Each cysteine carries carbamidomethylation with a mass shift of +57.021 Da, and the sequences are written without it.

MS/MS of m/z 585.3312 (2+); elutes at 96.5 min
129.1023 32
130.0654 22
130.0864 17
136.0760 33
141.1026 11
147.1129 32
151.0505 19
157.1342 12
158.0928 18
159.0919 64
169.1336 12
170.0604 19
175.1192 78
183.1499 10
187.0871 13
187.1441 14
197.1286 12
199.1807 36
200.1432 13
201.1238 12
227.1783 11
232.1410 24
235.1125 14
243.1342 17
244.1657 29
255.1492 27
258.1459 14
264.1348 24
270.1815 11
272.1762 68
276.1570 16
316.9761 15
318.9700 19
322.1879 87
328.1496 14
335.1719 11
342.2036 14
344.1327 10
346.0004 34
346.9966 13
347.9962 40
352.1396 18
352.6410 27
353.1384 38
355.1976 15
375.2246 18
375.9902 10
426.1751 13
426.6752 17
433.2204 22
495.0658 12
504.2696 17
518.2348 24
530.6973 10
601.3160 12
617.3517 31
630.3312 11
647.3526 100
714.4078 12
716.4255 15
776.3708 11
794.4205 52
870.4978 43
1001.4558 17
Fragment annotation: y1 (147.1129); y2 (244.1657); y5 (601.3160); y6 (714.4078); y8 (870.4978); y1-18 (129.1023); y1-17 (130.0864); y3-18 (355.1976); a2 (272.1762); imm. W (159.0919)
Best hit: WIGVILDEPK
Confidence in the match: 99%
Modifications: none | Chemical formula: C56H88N12O15 | Calculated mass: 1168.6492 Da | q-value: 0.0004

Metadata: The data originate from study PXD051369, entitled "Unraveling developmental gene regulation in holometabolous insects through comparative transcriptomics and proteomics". The material is from Bombyx mori. Experimental condition: material: whole animal; time: egg, freshly laid (white); stage: egg. Enzyme: trypsin. The instrument in this experiment was Orbitrap Exploris 480; ions were fragmented by HCD.